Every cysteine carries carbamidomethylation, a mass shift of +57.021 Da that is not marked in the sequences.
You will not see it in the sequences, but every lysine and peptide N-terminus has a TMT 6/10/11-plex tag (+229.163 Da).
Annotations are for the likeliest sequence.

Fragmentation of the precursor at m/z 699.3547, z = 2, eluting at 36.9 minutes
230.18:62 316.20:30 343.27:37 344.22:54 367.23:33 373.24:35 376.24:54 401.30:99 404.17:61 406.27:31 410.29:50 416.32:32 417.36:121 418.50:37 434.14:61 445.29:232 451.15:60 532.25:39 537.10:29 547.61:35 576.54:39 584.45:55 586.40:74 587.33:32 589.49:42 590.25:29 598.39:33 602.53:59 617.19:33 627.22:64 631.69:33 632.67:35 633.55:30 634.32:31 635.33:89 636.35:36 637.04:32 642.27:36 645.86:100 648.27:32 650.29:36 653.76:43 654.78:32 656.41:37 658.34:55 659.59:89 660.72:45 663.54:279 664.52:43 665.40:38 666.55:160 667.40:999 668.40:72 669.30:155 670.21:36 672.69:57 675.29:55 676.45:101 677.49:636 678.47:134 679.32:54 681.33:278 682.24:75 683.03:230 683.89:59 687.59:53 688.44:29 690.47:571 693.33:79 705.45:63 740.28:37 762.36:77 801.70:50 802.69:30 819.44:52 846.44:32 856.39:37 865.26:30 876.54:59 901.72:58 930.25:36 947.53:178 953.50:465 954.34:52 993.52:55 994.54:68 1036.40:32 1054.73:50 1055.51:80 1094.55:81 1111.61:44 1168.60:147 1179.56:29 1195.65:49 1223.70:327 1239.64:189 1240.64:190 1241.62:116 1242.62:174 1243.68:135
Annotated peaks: 316.20 -> a_2; 344.22 -> b_2; 417.36 -> a_3; 445.29 -> b_3; 451.15 -> y_3; 675.29 -> y_6-18; 676.45 -> y_6-17; 690.47 -> p-18^2+; 693.33 -> y_6; 705.45 -> b_5; 762.36 -> b_6; 819.44 -> b_7; 856.39 -> y_7; 947.53 -> b_8; 953.50 -> y_8; 954.34 -> y_8 isotope; 1094.55 -> b_9; 1111.61 -> y_10; 1223.70 -> b_10
Sequence: GGTPYGGQFER
Confidence: confident, 99%
Other contenders: none
Chemical formula: C59[13C]4H93N16[15N]O19
Theoretical neutral mass: 1396.6938 Da
Precursor error: +0.7 ppm
Matched intensity: 28%
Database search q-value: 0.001
Protein match: Nucleolar RNA helicase 2 (DDX21, Q9NR30)
Residues: 294-304
Taxon: Homo sapiens
Order not fixed by the main ion series: none

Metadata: The sample was prepared from Homo sapiens. Sample details: run type: fraction series; strain: Jurkat; material: cells; health: T-cell acute lymphoblastic leukemia cell line; time: 4 hours; tmt channels: vehicle (DMSO) x3, ALV1 1 µM, ALV2 1 µM; fraction: 19. Peptides were produced with trypsin as the protease. Spectra were acquired by CID fragmentation; the instrument was Orbitrap Fusion Lumos. Fragment m/z values are accurate only to about 0.5.